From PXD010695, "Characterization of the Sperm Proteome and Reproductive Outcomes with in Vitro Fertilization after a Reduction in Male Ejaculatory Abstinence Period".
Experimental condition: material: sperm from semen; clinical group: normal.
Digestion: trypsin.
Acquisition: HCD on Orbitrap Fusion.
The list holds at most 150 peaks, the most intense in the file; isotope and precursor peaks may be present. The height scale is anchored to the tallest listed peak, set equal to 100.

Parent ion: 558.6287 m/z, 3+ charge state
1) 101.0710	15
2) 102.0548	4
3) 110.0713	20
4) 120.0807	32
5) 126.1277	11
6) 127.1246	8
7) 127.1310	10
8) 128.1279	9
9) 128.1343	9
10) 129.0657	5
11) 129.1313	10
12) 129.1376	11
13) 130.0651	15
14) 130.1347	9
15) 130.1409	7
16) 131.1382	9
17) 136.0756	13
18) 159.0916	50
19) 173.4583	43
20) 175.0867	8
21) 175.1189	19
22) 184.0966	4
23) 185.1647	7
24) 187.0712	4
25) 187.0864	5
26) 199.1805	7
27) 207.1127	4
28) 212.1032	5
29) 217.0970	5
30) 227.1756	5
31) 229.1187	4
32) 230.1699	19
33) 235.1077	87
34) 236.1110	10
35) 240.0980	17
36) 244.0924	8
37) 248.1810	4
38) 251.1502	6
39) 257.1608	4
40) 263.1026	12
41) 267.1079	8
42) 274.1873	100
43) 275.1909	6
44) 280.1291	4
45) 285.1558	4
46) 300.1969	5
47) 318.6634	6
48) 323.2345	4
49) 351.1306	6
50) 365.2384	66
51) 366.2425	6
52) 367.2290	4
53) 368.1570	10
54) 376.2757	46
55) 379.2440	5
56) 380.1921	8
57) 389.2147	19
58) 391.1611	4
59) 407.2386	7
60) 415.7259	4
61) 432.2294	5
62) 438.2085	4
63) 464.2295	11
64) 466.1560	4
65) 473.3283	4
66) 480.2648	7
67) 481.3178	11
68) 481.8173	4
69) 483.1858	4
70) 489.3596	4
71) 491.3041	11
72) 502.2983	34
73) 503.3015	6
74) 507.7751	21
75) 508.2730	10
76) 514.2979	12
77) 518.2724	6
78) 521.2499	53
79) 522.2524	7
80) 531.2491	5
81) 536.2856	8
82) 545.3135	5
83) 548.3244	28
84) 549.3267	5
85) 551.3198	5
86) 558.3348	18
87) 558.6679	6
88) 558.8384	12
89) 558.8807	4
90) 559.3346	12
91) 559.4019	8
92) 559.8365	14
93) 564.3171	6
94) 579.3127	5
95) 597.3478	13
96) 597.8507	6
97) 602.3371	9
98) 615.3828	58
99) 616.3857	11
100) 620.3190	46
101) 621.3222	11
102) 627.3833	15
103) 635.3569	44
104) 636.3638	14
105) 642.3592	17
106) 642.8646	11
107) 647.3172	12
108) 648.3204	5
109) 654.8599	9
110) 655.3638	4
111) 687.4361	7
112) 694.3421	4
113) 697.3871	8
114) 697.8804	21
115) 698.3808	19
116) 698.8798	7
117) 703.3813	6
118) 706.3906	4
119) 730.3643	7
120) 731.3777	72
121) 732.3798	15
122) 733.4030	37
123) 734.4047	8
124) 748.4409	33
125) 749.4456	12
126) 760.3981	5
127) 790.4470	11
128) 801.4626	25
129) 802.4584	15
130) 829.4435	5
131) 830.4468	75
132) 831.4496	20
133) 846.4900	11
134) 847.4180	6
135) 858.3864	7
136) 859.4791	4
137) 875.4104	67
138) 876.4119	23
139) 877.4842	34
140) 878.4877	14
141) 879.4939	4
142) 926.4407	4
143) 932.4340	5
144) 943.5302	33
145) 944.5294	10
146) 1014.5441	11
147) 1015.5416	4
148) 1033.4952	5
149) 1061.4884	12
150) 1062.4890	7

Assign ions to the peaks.
376.2757: y1 +K(tmt) | 491.3041: y2 +D | 548.3244: y3 +G | 635.3569: y4 +S | 748.4409: y5 +L | 877.4842: y6 +E | 1014.5441: y7 +H | 507.7751: y7(2+) | 564.3171: y8(2+) +L | 642.3592: y10(2+) +GV | 706.3906: y11(2+) +Q | 263.1026: b2 +DF | 391.1611: b3 +Q | 926.4407: b8 | 859.4791: y6-H2O | 697.3871: y11-H2O(2+) | 697.8804: y11-NH3(2+) | 235.1077: a2 | 285.1558: int. QGV | 380.1921: int. LHE | 407.2386: int. GVLH | 101.0710: Q immonium | 102.0548: E immonium | 110.0713: H immonium | 120.0807: F immonium | 230.1699: whole tag | 126.1277: reporter | 127.1246: reporter | 127.1310: reporter | 128.1279: reporter | 128.1343: reporter | 129.1313: reporter | 129.1376: reporter | 130.1347: reporter | 130.1409: reporter | 131.1382: reporter | 236.1110: a2 M+1 | 508.2730: y7(2+) M+1 | 549.3267: y3 M+1 | 636.3638: y4 M+1 | 642.8646: y10(2+) M+1 | 698.3808: y11-NH3(2+) M+1 | 698.8798: y11-NH3(2+) M+2 | 749.4456: y5 M+1 | 878.4877: y6 M+1 | 879.4939: y6 M+2 | 1015.5416: y7 M+1

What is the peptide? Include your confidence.
DFQGVLHELSGDK(tmt)
Match confidence: 99%
Other candidates: none

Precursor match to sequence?
Referenced to the computed m/z of 558.6281, the error is +1.2 ppm.

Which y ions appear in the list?
y1, y2, y3, y4, y5, y6, y7, y8, y10 and y11.

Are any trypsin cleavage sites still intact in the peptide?
None were missed.